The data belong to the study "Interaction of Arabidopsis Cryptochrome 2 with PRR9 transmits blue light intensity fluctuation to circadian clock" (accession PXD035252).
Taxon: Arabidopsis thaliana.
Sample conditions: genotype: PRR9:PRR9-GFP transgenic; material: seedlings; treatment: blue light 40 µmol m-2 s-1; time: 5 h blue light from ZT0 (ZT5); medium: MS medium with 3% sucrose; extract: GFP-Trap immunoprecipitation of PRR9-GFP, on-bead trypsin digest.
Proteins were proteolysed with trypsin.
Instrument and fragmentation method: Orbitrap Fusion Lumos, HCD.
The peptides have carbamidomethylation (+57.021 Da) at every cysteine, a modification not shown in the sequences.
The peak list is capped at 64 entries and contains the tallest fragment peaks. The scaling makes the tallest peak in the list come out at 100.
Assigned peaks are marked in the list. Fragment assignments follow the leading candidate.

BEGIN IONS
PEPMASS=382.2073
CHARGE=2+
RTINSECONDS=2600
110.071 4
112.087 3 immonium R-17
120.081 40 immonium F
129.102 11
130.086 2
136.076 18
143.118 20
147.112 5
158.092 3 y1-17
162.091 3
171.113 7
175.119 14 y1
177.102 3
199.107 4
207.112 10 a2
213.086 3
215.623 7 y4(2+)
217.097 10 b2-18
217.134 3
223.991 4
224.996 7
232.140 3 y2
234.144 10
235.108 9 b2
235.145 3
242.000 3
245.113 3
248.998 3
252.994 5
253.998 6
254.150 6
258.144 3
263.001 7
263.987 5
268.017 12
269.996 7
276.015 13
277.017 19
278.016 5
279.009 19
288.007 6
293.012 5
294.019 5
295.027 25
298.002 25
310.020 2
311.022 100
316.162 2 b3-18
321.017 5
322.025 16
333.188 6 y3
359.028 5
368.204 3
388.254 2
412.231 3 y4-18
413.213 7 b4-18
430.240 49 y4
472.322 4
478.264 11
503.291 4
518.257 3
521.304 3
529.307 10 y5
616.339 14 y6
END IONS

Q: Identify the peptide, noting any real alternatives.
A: {"FSVPTGR": "99%"}

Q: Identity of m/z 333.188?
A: Identity of m/z 333.188: y3 - the last 3 residues (TGR), charge 1+.